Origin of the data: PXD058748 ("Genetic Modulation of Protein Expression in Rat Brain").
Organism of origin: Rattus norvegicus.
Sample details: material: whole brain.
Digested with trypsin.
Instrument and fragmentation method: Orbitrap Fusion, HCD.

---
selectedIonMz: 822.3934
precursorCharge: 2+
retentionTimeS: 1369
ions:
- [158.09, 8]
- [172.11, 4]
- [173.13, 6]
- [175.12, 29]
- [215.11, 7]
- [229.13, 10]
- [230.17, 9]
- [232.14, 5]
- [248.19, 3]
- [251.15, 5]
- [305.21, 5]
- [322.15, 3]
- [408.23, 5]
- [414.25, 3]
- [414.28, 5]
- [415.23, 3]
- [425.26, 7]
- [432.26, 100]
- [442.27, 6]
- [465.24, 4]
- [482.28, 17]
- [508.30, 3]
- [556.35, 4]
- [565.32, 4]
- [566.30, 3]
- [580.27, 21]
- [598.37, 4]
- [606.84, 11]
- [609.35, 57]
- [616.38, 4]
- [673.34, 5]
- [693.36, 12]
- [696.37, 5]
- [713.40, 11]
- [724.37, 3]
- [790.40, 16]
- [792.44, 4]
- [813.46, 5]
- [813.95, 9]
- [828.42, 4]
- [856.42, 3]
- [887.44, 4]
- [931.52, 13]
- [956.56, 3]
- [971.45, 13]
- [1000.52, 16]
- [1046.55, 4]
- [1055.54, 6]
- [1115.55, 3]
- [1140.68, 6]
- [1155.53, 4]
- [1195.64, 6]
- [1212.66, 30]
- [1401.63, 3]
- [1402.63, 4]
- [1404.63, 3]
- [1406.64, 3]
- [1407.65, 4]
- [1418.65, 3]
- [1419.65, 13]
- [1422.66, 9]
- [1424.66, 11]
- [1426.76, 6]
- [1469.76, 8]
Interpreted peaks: y5-CH4SO = 609.35 | y1 = 175.12 | b2 = 580.27 | p-CH4SO++ = 790.40 | y8-CH4SO = 1000.52 | b5 = 971.45 | b3 = 693.36 | y1-NH3 = 158.09 | y3 = 425.26 | whole tag = 305.21 | y5 = 673.34 | y3-NH3 = 408.23 | y7-CH4SO = 887.44 | b1 = 465.24 | a4 = 828.42 | b7-CH4SO = 1155.53 | y9-CH4SO = 1115.55 | y4-CH4SO = 508.30 | y6-CH4SO = 724.37 | b4 = 856.42
Call: [+304.2071]-C[+57.0215]DIYDTM[+15.9949]HLR
Certainty: 0.99
Modifications: a TMTpro tag on the N-terminus, carbamidomethylation on C1 and oxidation on M7
Monoisotopic mass: 1642.7768 Da
Precursor mass error: -2.8 ppm
Matched intensity: 37%
Bonds covered: 7 of 9
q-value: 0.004
Protein: NADH dehydrogenase [ubiquinone] 1 alpha subcomplex subunit 9, mitochondrial (Ndufa9, Q5BK63)
Measured neutral mass: 1642.772 Da
Order taken from the database: T6-M7, H8-L9